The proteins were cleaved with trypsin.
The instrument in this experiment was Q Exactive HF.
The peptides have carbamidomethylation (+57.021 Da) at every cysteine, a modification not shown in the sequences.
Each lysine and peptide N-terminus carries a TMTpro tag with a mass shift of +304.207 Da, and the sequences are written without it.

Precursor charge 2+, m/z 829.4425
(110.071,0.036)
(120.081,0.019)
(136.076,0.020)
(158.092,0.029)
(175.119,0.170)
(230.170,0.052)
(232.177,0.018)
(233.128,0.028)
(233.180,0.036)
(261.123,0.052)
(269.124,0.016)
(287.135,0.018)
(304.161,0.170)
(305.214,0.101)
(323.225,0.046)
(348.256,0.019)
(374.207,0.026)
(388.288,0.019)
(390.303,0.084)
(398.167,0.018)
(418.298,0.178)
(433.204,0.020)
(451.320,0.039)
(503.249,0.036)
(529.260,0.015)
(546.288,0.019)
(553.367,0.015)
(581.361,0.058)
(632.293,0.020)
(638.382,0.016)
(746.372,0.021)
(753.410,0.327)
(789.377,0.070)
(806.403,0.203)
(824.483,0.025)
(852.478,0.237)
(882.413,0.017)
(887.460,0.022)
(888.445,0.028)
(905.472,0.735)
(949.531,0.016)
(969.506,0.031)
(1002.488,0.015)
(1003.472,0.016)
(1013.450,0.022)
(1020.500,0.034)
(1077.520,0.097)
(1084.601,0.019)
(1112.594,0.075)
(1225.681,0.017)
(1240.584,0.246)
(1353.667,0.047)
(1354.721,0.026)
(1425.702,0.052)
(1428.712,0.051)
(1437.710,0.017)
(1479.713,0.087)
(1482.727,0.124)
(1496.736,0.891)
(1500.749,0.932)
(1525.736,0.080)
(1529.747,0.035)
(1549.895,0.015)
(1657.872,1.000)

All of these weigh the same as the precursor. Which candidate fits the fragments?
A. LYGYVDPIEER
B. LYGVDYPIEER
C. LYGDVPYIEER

Answer C: LYGDVPYIEER. The b and y ions that match come to 13 for A, 15 for B and 18 for C.

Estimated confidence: almost certain, 99%
Ions assigned:
136.08  immonium Y
158.09  y1-NH3
175.12  y1
233.13  int(PY-CO)
261.12  int(PY)
287.14  y2-NH3
304.16  y2
305.21  cleaved tag
374.21  int(PYI)
390.30  a1
418.30  b1
433.20  y3
503.25  int(PYIE)
529.26  y4-NH3
546.29  y4
553.37  a2
581.36  b2
632.29  int(PYIEE)
638.38  b3
753.41  b4
789.38  y6-NH3
806.40  y6
824.48  a5
852.48  b5
887.46  y7-H2O
888.45  y7-NH3
905.47  y7
949.53  b6
1002.49  y8-H2O
1003.47  y8-NH3
1020.50  y8
1077.52  y9
1084.60  a7
1112.59  b7
1225.68  b8
1240.58  y10
1354.72  b9
1657.87  precursor